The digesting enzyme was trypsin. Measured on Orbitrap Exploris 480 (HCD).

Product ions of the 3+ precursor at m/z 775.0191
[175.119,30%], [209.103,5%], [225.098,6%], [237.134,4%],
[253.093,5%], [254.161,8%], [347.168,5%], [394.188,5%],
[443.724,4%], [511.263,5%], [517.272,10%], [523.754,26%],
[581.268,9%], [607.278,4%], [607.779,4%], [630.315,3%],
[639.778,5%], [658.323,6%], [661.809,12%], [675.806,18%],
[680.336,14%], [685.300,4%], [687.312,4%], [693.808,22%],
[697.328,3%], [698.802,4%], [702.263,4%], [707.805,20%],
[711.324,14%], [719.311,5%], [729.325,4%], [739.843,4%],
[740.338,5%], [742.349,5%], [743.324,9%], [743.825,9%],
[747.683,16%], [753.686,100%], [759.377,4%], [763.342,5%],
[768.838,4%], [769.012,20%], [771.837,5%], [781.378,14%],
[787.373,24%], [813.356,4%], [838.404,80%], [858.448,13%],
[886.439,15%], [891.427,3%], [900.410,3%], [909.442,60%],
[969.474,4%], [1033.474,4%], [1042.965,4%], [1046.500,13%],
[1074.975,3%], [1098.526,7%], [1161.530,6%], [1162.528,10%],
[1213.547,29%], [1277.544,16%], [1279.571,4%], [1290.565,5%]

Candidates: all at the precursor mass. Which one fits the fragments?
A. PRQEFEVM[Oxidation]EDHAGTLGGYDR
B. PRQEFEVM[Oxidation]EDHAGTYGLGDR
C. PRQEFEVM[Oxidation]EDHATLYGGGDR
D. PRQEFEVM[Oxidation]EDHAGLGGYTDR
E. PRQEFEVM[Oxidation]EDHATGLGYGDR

B (PRQEFEVM[Oxidation]EDHAGTYGLGDR).

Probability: 99%
Fragment ions: {"prec-CH4SO+++": 753.69, "y8": 838.40, "y9": 909.44, "y1": 175.12, "b10-CH4SO": 1213.55, "y10++": 523.75, "b6": 787.37, "prec-H2O+++": 769.01, "b11++": 707.81, "b10": 1277.54, "b7": 886.44, "y7": 781.38, "y6": 680.34, "y10": 1046.50, "a7": 858.45, "y5": 517.27, "b9": 1162.53, "b12++ iso1": 743.83, "b12++": 743.32, "y11++": 581.27, "b2": 254.16, "b9-CH4SO": 1098.53, "b5": 658.32, "y11": 1161.53, "int(DH-CO)": 225.10, "int(DH)": 253.09, "b6++": 394.19, "y3": 347.17, "b4": 511.26, "y12": 1290.57, "y13++": 719.31, "b13++": 771.84, "int(HA)": 209.10, "b8": 1033.47, "a6": 759.38, "b14-H2O++": 813.36, "y14++": 768.84, "b11-H2O++": 698.80, "b8-CH4SO": 969.47, "b7++": 443.72, "b2-NH3": 237.13, "y13-CH4SO++": 687.31, "b19++": 1074.98, "y9-H2O": 891.43}